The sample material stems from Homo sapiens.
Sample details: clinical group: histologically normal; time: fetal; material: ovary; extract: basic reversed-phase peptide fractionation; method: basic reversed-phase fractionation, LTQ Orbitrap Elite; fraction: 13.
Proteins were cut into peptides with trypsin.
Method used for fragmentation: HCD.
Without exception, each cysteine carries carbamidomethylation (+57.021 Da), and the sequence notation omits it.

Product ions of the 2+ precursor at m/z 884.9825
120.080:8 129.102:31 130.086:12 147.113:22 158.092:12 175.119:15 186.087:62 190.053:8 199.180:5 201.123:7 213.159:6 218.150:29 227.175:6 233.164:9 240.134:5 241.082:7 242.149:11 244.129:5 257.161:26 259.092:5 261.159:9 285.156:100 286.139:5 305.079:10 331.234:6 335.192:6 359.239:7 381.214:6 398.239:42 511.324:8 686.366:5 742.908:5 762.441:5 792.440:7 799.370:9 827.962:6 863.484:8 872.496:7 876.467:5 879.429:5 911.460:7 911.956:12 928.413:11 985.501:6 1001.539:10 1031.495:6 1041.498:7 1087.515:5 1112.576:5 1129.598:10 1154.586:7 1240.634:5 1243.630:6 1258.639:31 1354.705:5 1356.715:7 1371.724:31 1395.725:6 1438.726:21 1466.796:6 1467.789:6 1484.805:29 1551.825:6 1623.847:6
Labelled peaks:
| m/z | ion |
|---|---|
| 129.102 | y1-H2O |
| 130.086 | y1-NH3 |
| 147.113 | y1 |
| 158.092 | a2 |
| 186.087 | b2 |
| 199.180 | int(LL-CO) |
| 201.123 | y2-NH3 |
| 213.159 | int(VL) |
| 218.150 | y2 |
| 227.175 | int(LL) |
| 257.161 | a3 |
| 285.156 | b3 |
| 331.234 | y3 |
| 398.239 | b4 |
| 511.324 | b5 |
| 686.366 | y11++ |
| 742.908 | y12++ |
| 792.440 | y13++ |
| 827.962 | y14++ |
| 872.496 | y7 |
| 876.467 | precursor-NH3++ |
| 1001.539 | y8 |
| 1112.576 | y9-NH3 |
| 1129.598 | y9 |
| 1240.634 | y10-H2O |
| 1258.639 | y10 |
| 1354.705 | y11-NH3 |
| 1371.724 | y11 |
| 1438.726 | b12 |
| 1466.796 | y12-H2O |
| 1467.789 | y12-NH3 |
| 1484.805 | y12 |
| 1551.825 | b13 |
Best hit: (carb)-AAVLLEQERQQEIAK
Probability: 99%
Modified residues: carbamylation on the N-terminus | Elemental formula: C75H129N23O26 | Precursor mass error: +1.4 ppm | Bond coverage: 11 of 14 | Source protein: Splicing factor 3B subunit 2 (SF3B2, Q13435) | Location: 184-198 | Taxon: Homo sapiens | Neutral mass: 1767.950 Da